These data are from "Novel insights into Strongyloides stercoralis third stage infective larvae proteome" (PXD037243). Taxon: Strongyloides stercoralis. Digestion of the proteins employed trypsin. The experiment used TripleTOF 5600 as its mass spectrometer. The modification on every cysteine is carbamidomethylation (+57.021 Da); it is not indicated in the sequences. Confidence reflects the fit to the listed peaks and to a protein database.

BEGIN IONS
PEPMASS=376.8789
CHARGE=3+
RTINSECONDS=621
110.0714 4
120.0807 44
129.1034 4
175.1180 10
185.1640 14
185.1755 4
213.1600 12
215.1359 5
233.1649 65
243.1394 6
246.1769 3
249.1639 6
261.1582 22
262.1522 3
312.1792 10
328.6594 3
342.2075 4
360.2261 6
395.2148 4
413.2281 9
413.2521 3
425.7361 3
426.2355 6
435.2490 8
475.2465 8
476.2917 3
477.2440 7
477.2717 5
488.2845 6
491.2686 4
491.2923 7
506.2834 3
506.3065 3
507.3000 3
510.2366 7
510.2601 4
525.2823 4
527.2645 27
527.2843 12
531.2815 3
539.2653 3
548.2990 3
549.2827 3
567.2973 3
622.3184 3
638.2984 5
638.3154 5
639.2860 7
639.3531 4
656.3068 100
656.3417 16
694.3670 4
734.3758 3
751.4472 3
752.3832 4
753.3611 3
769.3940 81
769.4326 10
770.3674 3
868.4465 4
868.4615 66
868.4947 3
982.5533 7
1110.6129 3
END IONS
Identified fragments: immonium H at 110.0714; immonium F at 120.0807; y1 at 175.1180; IV-CO internal at 185.1640; IV internal at 213.1600; a2 at 233.1649; b2 at 261.1582; y2 at 312.1792; y5^2+ at 328.6594; b3 at 360.2261; y3-H2O at 395.2148; y3 at 413.2281; y7-H2O^2+ at 425.7361; y8^2+ at 491.2686; y4-NH3 at 510.2366; y4 at 527.2645; y5-H2O at 638.2984; y5-NH3 at 639.2860; y5 at 656.3068; y6 at 769.3940; y7 at 868.4615
Top candidate: FIVLENTHR
Probability correct: 99%
Alternative assignments: none in contention
Chemical formula: C51H81N15O14 | Backbone bonds with an ion: 8 of 8 | Taxon: Strongyloides stercoralis | Observed mass: 1127.615 Da